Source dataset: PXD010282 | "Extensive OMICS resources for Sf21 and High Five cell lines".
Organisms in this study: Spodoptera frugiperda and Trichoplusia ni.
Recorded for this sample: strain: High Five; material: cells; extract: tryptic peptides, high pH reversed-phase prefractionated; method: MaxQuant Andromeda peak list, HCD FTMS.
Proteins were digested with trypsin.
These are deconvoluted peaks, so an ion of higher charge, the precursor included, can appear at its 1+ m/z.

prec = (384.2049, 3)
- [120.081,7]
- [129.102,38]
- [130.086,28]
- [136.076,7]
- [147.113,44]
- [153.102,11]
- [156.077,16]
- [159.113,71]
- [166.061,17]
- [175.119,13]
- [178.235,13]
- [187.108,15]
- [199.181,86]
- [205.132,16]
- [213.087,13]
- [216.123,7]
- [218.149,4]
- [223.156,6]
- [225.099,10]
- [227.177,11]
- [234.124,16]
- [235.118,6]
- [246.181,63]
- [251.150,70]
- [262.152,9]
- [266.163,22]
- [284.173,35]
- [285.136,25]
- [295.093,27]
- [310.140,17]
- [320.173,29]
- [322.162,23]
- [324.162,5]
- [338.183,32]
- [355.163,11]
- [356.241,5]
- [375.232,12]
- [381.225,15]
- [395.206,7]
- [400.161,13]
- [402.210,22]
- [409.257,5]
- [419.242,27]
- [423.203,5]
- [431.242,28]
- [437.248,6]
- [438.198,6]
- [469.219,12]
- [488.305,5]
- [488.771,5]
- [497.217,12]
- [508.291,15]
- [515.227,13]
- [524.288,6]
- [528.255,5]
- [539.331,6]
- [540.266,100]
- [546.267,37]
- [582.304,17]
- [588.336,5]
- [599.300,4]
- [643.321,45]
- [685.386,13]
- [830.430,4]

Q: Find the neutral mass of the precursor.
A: 1149.593 Da. Working: subtract the proton mass 1.00728 from the m/z, then multiply by 3.

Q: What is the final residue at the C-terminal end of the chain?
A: Residue: lysine (K).

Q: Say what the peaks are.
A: [(120.08, "F immonium"), (129.10, "y1-H2O"), (130.09, "y1-NH3"), (147.11, "y1"), (216.12, "y3^2+"), (223.16, "a2"), (251.15, "b2"), (266.16, "y2-H2O"), (284.17, "y2"), (320.17, "b3-H2O"), (322.16, "y5^2+"), (338.18, "b3"), (395.21, "internal-HSVA"), (400.16, "internal-DFH"), (409.26, "a4"), (419.24, "b4-H2O"), (431.24, "y3"), (437.25, "b4"), (497.22, "internal-PDFH"), (508.29, "b5"), (528.26, "y4-H2O"), (546.27, "y4"), (643.32, "y5")]

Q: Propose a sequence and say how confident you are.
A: LHSVAPDFHK [0.99]

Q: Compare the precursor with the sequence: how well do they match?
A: Referenced to the computed m/z of 384.2050, the error is -0.2 ppm.

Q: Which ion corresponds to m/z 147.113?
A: That peak, m/z 147.113, is y1: the last residue (K), charge 1+.

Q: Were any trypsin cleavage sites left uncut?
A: No site was missed.

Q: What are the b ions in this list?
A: b2, b3, b4 and b5.